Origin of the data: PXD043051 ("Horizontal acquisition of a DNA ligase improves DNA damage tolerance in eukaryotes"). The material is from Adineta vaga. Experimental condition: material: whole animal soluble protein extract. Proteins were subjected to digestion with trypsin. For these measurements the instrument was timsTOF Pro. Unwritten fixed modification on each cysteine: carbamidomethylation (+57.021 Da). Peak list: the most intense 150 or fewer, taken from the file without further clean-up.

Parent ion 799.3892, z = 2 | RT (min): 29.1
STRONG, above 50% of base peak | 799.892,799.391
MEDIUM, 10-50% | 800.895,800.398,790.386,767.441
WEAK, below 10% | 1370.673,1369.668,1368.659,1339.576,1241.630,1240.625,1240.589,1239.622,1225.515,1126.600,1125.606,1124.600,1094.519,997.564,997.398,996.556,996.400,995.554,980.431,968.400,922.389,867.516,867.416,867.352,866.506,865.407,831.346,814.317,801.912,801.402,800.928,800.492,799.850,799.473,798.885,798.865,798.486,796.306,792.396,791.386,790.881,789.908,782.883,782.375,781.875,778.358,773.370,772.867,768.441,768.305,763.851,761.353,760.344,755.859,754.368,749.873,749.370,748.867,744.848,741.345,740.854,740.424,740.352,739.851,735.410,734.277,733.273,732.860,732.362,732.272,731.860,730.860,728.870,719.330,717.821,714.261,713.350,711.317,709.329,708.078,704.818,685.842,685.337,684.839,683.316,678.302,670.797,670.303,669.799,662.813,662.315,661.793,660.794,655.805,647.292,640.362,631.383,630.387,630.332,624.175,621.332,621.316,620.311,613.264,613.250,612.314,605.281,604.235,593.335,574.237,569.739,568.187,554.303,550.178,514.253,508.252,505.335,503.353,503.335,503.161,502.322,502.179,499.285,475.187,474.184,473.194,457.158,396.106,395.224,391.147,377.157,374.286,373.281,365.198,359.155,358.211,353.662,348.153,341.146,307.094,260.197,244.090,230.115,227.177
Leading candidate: TQEDEEVHQELLK (very strong)
PTMs: none
Elemental formula: C67H108N18O27
Error: +0.4 ppm
Intensity explained: 78%
Bond coverage: 11 of 12
Order not shown by the fragments: L12-K13
Annotated peaks:
227.18	internal LL
230.12	b2+
260.20	y2+
341.15	b3-H2O+
359.16	b3+
373.28	y3+
457.16	b4-NH3+
474.18	b4+
475.19	b4+ isotope
502.18	internal QEDE
502.32	y4+
503.16	internal EDEE
508.25	internal HQEL
604.24	b10-H2O++
613.25	b10++
620.31	y10++
630.39	y5+
660.79	b11-H2O++
669.80	b11++
670.30	b11++ isotope
684.84	y11++
685.34	y11++ isotope
685.84	y11++ 2nd isotope
714.26	b6-H2O+
717.82	b12-NH3++
732.27	b6+
733.27	b6+ isotope
739.85	y12-H2O++
740.35	y12-NH3++
740.85	y12-NH3++ isotope
748.87	y12++
749.37	y12++ isotope
749.87	y12++ 2nd isotope
767.44	y6+
768.44	y6+ isotope
790.39	prec-H2O++
790.88	prec-H2O++ isotope
791.39	prec-H2O++ 2nd isotope
799.39	prec++
799.89	prec++ isotope
800.40	prec++ 2nd isotope
800.90	prec++ 3rd isotope
814.32	b7-NH3+
831.35	b7+
866.51	y7+
867.52	y7+ isotope
968.40	b8+
995.55	y8+
996.56	y8+ isotope
997.56	y8+ 2nd isotope
1124.60	y9+
1125.61	y9+ isotope
1126.60	y9+ 2nd isotope
1225.52	b10+
1239.62	y10+
1368.66	y11+
1369.67	y11+ isotope
1370.67	y11+ 2nd isotope